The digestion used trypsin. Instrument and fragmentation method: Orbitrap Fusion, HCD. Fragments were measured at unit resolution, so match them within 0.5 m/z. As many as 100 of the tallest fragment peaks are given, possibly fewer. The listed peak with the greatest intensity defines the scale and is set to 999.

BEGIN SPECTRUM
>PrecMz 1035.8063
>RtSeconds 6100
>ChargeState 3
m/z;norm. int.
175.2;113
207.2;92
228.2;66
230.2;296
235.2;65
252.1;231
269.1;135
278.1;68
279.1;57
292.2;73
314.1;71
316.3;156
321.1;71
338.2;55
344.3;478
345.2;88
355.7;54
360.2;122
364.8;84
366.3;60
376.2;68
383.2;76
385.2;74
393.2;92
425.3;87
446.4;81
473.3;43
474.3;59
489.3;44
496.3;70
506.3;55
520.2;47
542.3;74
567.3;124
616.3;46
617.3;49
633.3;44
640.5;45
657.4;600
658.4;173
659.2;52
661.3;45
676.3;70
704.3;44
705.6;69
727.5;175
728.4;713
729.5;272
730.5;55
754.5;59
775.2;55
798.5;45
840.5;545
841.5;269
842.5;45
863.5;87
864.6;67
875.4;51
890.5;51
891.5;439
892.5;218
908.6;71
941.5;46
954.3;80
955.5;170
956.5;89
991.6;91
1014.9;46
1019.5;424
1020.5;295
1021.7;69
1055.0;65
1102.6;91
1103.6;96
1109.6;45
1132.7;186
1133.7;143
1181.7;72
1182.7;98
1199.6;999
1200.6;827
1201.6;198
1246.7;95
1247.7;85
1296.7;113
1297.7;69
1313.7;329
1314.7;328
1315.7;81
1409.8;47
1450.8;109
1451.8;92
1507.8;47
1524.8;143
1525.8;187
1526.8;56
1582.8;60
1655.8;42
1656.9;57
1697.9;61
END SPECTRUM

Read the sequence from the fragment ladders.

Precursor neutral mass is 3104.397 Da (m/z 1035.8063, charge state 3+).

From the C-terminus, the y series, with water plus one proton (19.018) as its origin:
y1 175.2: +156.2 = R
y2 338.2: +163.0 = Y
y3 425.3: +87.1 = S
y4 496.3: +71.0 = A
y5 567.3: +71.0 = A
y6 727.5: +160.2 = C(+57.02)
y7 840.5: +113.0 = L/I
y8 955.5: +115.0 = D
y9 1102.6: +147.1 = F
y10 1199.6: +97.0 = P
y11 1313.7: +114.1 = N
y12 1450.8: +137.1 = H
MH+ minus the last y ion: 1654.6 = an unassigned stretch

b series, read from the N-terminus, beginning at a proton (1.007):
b1 344.3: +343.3 = N with the terminal +229.16
b3 542.3: +198.0 = a gap that may be P + T, or V + V (this step gives no order)
b4 657.4: +115.1 = D
b5 728.4: +71.0 = A
b6 891.5: +163.1 = Y
b7 1019.5: +128.0 = Q
b8 1132.7: +113.2 = L/I
b9 1246.7: +114.0 = N
b10 1409.8: +163.1 = Y
b11 1524.8: +115.0 = D
b12 1655.8: +131.0 = M

Putting the steps together: [TMT6plex]-N<198.0>DAYQLNYDMHNPFDLC[Carbamidomethyl]AASYR. This is not a full sequence. Any L could be I.

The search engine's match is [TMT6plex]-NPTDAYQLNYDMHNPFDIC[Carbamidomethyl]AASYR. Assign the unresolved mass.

Gap 198.0 -> PT (198.100)
Total: 3104.396 Da calculated, 3104.397 Da from the precursor.

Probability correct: 99%
Fragment ions: y1 175.2 | a1 316.3 | y2 338.2 | b1 344.3 | y3 425.3 | b6^2 446.4 | y4 496.3 | b3 542.3 | y5 567.3 | b4 657.4 | b4 M+1 658.4 | y6 727.5 | b5 728.4 | b5 M+1 729.5 | y7 840.5 | y7 M+1 841.5 | a6 863.5 | b6 891.5 | b6 M+1 892.5 | y8 955.5 | y8 M+1 956.5 | a7 991.6 | b7 1019.5 | b7 M+1 1020.5 | y9 1102.6 | b8 1132.7 | y10-17 1182.7 | y10 1199.6 | y10 M+1 1200.6 | b9 1246.7 | b9 M+1 1247.7 | y11-17 or b20-18^2 1296.7 | y11 1313.7 | y11 M+1 1314.7 | b10 1409.8 | y12 1450.8 | y12 M+1 1451.8 | b11-17 1507.8 | b11 1524.8 | b12 1655.8